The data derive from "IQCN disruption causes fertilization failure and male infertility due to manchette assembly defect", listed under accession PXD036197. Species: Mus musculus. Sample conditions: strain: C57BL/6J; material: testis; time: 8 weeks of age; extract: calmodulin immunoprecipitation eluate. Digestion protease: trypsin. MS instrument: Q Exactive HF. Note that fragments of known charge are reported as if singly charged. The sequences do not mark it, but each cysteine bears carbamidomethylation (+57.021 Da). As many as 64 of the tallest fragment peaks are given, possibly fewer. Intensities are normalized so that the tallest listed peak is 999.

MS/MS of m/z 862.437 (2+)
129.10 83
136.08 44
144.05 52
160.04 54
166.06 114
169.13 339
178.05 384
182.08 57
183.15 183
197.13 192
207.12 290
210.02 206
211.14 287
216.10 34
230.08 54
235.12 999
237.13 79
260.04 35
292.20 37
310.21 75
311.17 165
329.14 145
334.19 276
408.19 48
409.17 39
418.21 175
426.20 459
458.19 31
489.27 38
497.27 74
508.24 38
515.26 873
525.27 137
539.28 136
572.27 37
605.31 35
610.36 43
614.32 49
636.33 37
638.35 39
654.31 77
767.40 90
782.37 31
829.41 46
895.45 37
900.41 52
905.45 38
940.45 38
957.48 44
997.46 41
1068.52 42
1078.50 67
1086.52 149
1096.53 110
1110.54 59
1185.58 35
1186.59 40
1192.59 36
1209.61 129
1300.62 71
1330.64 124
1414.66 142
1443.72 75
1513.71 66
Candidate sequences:
1. IPVNDVEQTNVPHVY, probability 0.99
PTMs: none | Theoretical neutral mass: 1722.8577 Da | Cleavages seen: 12 of 14 | Source protein: Thioredoxin reductase 3 (Txnrd3, Q99MD6) | Location: 469-483 | Measured neutral mass: 1722.859 Da
Annotation:
129.10 83 none
136.08 44 imm Y
144.05 52 none
160.04 54 none
166.06 114 none
169.13 339 none
178.05 384 none
182.08 57 y1
183.15 183 a2
197.13 192 none
207.12 290 none
210.02 206 none
211.14 287 b2
216.10 34 none
230.08 54 none
235.12 999 none
237.13 79 none
260.04 35 none
292.20 37 b3-H2O
310.21 75 b3
311.17 165 internal PVN
329.14 145 internal VND
334.19 276 internal VPH
408.19 48 none
409.17 39 none
418.21 175 y3
426.20 459 internal PVND
458.19 31 internal NDVE
489.27 38 none
497.27 74 none
508.24 38 none
515.26 873 y4
525.27 137 internal PVNDV
539.28 136 b5
572.27 37 none
605.31 35 none
610.36 43 a6
614.32 49 y5
636.33 37 none
638.35 39 b6
654.31 77 internal PVNDVE
767.40 90 b7
782.37 31 none
829.41 46 y7
895.45 37 b8
900.41 52 none
905.45 38 none
940.45 38 y8-NH3
957.48 44 y8
997.46 41 none
1068.52 42 y9-H2O
1078.50 67 none
1086.52 149 y9
1096.53 110 none
1110.54 59 b10
1185.58 35 y10
1186.59 40 none
1192.59 36 b11-NH3
1209.61 129 b11
1300.62 71 y11
1330.64 124 none
1414.66 142 y12
1443.72 75 b13
1513.71 66 y13